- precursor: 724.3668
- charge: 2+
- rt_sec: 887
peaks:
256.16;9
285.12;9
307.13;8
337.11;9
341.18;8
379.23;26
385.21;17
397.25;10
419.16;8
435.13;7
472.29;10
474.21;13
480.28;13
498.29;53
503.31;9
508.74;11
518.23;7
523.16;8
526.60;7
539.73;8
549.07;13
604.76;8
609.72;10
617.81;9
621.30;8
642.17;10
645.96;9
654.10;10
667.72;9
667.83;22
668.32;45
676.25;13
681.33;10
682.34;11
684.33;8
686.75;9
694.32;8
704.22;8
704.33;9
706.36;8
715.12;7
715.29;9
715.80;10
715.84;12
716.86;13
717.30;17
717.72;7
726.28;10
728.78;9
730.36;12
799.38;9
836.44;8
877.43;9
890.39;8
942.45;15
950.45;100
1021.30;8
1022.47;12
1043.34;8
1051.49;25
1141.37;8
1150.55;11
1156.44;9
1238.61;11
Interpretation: LPSVTPSTAGSSSTR (favoured, 80%)
Neutral mass: 1446.719 Da
Peak identities:
ion	m/z
y10	950.45
y11	1051.49
y12	1150.55
y14(2+)	667.83
b4	397.25
b5	498.29
b4-18	379.23
b5-18	480.28
b9-18	836.44
precursor-17(2+)	715.84
internal-PSVT	385.21

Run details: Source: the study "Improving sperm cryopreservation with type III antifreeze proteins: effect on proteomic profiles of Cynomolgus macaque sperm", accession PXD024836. The sample: organism: Macaca fascicularis; material: sperm. Cleaved with trypsin. Source instrument: timsTOF Pro.